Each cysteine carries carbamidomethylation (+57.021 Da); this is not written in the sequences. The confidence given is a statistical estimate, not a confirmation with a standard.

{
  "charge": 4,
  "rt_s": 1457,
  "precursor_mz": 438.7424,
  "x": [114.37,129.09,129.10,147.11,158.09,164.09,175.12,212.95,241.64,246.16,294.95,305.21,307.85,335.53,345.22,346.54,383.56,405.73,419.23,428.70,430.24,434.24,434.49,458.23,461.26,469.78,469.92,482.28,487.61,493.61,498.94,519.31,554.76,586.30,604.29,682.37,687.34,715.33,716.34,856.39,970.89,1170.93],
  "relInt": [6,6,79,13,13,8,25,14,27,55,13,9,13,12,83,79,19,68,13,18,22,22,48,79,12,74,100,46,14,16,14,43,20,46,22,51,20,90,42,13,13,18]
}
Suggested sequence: TRAEQEVKKAEHVAR (high)
Mods: none
Theoretical neutral mass: 1750.9438 Da
Intensity explained: 72%
Organism: Homo sapiens
Neutral mass: 1750.940 Da
Matched peaks:
175.12  y1
246.16  y2
345.22  y3
482.28  y4
241.64  y4 2+
682.37  y6
405.73  y7 2+
469.78  y8 2+
519.31  y9 2+
346.54  y9 3+
498.94  y13 3+
458.23  b4
586.30  b5
715.33  b6
469.92  b12 3+
158.09  y1-NH3
430.24  a4
687.34  a6
434.24  parent-H2O 4+
434.49  parent-NH3 4+

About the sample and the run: Sampled organism(s): Homo sapiens. Proteins were digested with trypsin. Fragmentation was carried out by HCD.